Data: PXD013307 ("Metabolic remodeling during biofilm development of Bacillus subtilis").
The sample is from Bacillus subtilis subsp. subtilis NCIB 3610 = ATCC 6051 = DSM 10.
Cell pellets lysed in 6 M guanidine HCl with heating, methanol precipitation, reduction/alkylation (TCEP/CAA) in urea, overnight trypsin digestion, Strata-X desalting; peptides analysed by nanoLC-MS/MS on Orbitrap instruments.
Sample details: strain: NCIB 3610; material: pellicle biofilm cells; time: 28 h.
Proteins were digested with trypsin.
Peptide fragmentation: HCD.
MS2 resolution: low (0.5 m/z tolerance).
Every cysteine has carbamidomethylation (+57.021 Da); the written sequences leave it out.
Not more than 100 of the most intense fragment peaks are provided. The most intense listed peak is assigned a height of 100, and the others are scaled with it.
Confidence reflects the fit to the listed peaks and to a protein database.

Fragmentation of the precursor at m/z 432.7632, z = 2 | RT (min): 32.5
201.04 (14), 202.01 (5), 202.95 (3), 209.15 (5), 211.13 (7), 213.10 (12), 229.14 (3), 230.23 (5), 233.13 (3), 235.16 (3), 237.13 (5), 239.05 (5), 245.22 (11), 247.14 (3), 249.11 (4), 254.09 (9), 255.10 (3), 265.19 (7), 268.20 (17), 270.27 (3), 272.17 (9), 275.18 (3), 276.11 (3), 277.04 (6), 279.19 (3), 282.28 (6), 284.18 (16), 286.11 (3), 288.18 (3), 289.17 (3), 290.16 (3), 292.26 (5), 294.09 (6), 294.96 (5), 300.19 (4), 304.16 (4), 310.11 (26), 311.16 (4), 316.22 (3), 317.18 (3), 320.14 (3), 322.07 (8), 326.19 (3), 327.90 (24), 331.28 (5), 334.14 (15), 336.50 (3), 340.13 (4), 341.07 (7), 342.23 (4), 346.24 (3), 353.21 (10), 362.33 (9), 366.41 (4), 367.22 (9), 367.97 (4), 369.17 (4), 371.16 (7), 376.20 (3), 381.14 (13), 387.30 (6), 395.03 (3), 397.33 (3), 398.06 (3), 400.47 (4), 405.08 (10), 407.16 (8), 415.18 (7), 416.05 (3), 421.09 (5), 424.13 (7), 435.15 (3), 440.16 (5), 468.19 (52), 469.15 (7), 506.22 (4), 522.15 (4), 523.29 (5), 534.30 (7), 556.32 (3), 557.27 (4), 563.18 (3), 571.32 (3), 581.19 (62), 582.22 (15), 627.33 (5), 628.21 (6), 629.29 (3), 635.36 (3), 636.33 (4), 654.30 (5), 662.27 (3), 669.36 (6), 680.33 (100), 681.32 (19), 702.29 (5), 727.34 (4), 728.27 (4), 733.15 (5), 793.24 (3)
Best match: ALVISAYK [high, 99%]
PTMs: none; Mass error: +0.2 ppm; Matched intensity: 39%; Backbone bonds with an ion: 5 of 7; Protein match: Putative phage-related protein YobO (yobO, O34433); Organism: Bacillus subtilis
Assigned peaks: 310.11 [y2 +YK] | 381.14 [y3 +A] | 468.19 [y4 +S] | 581.19 [y5 +I] | 680.33 [y6 +V] | 284.18 [b3 +ALV] | 469.15 [y4+i] | 582.22 [y5+i] | 681.32 [y6+i]